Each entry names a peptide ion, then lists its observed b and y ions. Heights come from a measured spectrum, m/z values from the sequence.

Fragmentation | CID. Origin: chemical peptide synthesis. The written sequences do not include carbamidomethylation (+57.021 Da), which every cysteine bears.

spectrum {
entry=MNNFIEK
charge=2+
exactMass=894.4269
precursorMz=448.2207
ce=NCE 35
mass | height | annotation
147.11 | 9 | y1
246.09 | 25 | b2
276.16 | 17 | y2
325.68 | 1 | y5^2
360.13 | 5 | b3
382.70 | 2 | y6^2
389.24 | 14 | y3
507.20 | 7 | b4
536.31 | 17 | y4
620.29 | 7 | b5
650.35 | 81 | y5
749.33 | 8 | b6
764.39 | 100 | y6
}

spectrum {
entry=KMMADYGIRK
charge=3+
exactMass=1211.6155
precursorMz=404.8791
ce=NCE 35
mass | height | annotation
147.11 | 2 | y1
152.11 | 1 | y2^2
208.65 | 1 | y3^2
237.16 | 2 | y4^2
260.14 | 1 | b2
289.13 | 1 | b5^2
303.21 | 1 | y2
318.70 | 100 | y5^2
376.21 | 2 | y6^2
391.18 | 2 | b3
399.17 | 43 | b7^2
416.30 | 1 | y3
462.22 | 1 | b4
473.32 | 7 | y4
477.25 | 13 | y8^2
533.76 | 6 | b9^2
542.77 | 42 | y9^2
577.25 | 19 | b5
636.38 | 2 | y5
740.31 | 1 | b6
751.41 | 1 | y6
797.33 | 1 | b7
822.45 | 1 | y7
953.49 | 1 | y8
}

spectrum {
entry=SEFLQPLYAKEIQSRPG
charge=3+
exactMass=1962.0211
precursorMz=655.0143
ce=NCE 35
mass | height | annotation
217.08 | 7 | b2
272.65 | 1 | y5^2
329.19 | 1 | y6^2
329.19 | 1 | y3
364.15 | 11 | b3
416.23 | 2 | y4
457.76 | 1 | y8^2
477.23 | 9 | b4
493.27 | 4 | y9^2
544.28 | 6 | y5
574.81 | 4 | y10^2
589.32 | 1 | b10^2
605.29 | 9 | b5
631.35 | 1 | y11^2
657.37 | 1 | y6
679.88 | 88 | y12^2
702.35 | 1 | b6
710.38 | 5 | b12^2
743.90 | 42 | y13^2
774.41 | 2 | b13^2
786.41 | 1 | y7
800.45 | 39 | y14^2
815.43 | 1 | b7
817.92 | 1 | b14^2
873.98 | 100 | y15^2
895.98 | 7 | b15^2
914.51 | 1 | y8
938.50 | 1 | y16^2
944.50 | 1 | b16^2
978.49 | 1 | b8
985.54 | 1 | y9
1049.53 | 1 | b9
1148.61 | 1 | y10
1177.63 | 1 | b10
1261.69 | 1 | y11
1306.67 | 1 | b11
1358.74 | 1 | y12
1419.75 | 1 | b12
}

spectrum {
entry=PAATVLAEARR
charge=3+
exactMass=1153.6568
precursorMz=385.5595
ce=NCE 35
mass | height | annotation
166.11 | 1 | y2^2
169.10 | 9 | b2
175.12 | 4 | y1
201.63 | 6 | y3^2
240.13 | 2 | b3
266.15 | 1 | y4^2
301.67 | 1 | y5^2
331.22 | 1 | y2
341.18 | 1 | b4
358.21 | 3 | y6^2
402.26 | 1 | y3
407.75 | 5 | y7^2
440.25 | 1 | b5
458.27 | 11 | y8^2
493.79 | 100 | y9^2
529.31 | 83 | y10^2
531.30 | 1 | y4
553.33 | 1 | b6
602.34 | 1 | y5
624.37 | 1 | b7
715.42 | 1 | y6
753.41 | 1 | b8
814.49 | 1 | y7
824.45 | 1 | b9
}

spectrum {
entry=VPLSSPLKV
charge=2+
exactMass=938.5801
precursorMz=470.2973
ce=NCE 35
mass | height | annotation
197.13 | 6 | b2
246.18 | 3 | y2
272.18 | 1 | y5^2
310.21 | 3 | b3
359.27 | 1 | y3
372.24 | 1 | y7^2
397.24 | 2 | b4
411.76 | 6 | b8^2
420.76 | 100 | y8^2
456.32 | 5 | y4
484.28 | 2 | b5
543.35 | 5 | y5
581.33 | 1 | b6
630.38 | 13 | y6
694.41 | 13 | b7
743.47 | 16 | y7
822.51 | 3 | b8
840.52 | 6 | y8
}

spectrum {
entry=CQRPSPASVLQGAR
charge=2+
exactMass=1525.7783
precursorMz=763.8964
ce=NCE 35
mass | height | annotation
246.16 | 1 | y2
289.10 | 5 | b2
303.18 | 3 | y3
399.19 | 1 | b7^2
401.23 | 1 | y8^2
431.24 | 4 | y4
442.71 | 2 | b8^2
445.20 | 18 | b3
449.76 | 2 | y9^2
492.24 | 3 | b9^2
493.27 | 2 | y10^2
542.25 | 1 | b4
544.32 | 7 | y5
619.85 | 6 | y12^2
629.28 | 4 | b5
641.32 | 5 | b12^2
643.39 | 4 | y6
683.88 | 5 | y13^2
726.34 | 2 | b6
730.42 | 13 | y7
797.37 | 5 | b7
801.46 | 3 | y8
884.40 | 4 | b8
898.51 | 18 | y9
983.47 | 12 | b9
985.54 | 4 | y10
1082.60 | 100 | y11
1096.56 | 13 | b10
1224.62 | 8 | b11
1238.70 | 1 | y12
1281.64 | 4 | b12
1352.67 | 10 | b13
}

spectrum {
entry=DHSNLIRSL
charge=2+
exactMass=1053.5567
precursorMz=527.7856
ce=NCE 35
mass | height | annotation
219.13 | 9 | y2
253.09 | 71 | b2
284.13 | 1 | b5^2
301.21 | 1 | y5^2
340.13 | 15 | b3
358.23 | 53 | y6^2
375.24 | 35 | y3
418.72 | 34 | b7^2
454.17 | 28 | b4
462.24 | 68 | b8^2
470.27 | 61 | y8^2
488.32 | 45 | y4
567.25 | 20 | b5
601.40 | 13 | y5
680.34 | 17 | b6
715.45 | 34 | y6
802.48 | 100 | y7
836.44 | 7 | b7
923.47 | 5 | b8
939.54 | 1 | y8
}

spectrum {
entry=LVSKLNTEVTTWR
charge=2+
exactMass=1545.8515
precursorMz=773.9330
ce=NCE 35
mass | height | annotation
300.19 | 2 | b3
328.21 | 1 | b6^2
361.20 | 4 | y2
396.21 | 1 | y6^2
428.29 | 7 | b4
443.26 | 2 | b8^2
462.25 | 8 | y3
492.79 | 1 | b9^2
541.37 | 16 | b5
543.31 | 1 | b10^2
560.29 | 1 | y9^2
563.29 | 17 | y4
624.34 | 24 | y10^2
655.41 | 8 | b6
662.36 | 18 | y5
667.86 | 100 | y11^2
717.39 | 12 | y12^2
756.46 | 42 | b7
791.40 | 13 | y6
885.50 | 5 | b8
892.45 | 17 | y7
984.57 | 9 | b9
1006.50 | 57 | y8
1085.62 | 3 | b10
1119.58 | 55 | y9
1186.67 | 2 | b11
1247.67 | 4 | y10
1334.71 | 9 | y11
1372.75 | 4 | b12
}

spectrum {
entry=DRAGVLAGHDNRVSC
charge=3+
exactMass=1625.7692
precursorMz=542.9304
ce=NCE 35
mass | height | annotation
179.05 | 16 | y1
261.13 | 1 | y4^2
266.08 | 16 | y2
272.14 | 3 | b2
306.68 | 1 | b6^2
342.20 | 3 | b7^2
343.17 | 1 | b3
365.15 | 3 | y3
370.71 | 2 | b8^2
375.66 | 1 | y6^2
400.19 | 2 | b4
439.24 | 45 | b9^2
444.19 | 87 | y7^2
472.70 | 45 | y8^2
496.75 | 75 | b10^2
499.26 | 66 | b5
508.22 | 24 | y9^2
521.25 | 9 | y4
553.77 | 6 | b11^2
564.76 | 6 | y10^2
612.35 | 37 | b6
614.30 | 4 | y11^2
631.82 | 36 | b12^2
635.29 | 66 | y5
642.81 | 4 | y12^2
678.33 | 19 | y13^2
681.36 | 35 | b13^2
683.38 | 41 | b7
724.87 | 49 | b14^2
740.40 | 86 | b8
750.32 | 100 | y6
756.38 | 1 | y14^2
877.46 | 1 | b9
887.38 | 12 | y7
944.40 | 17 | y8
992.49 | 5 | b10
1015.44 | 6 | y9
1106.53 | 1 | b11
1128.52 | 1 | y10
1355.65 | 1 | y13
1361.70 | 1 | b13
}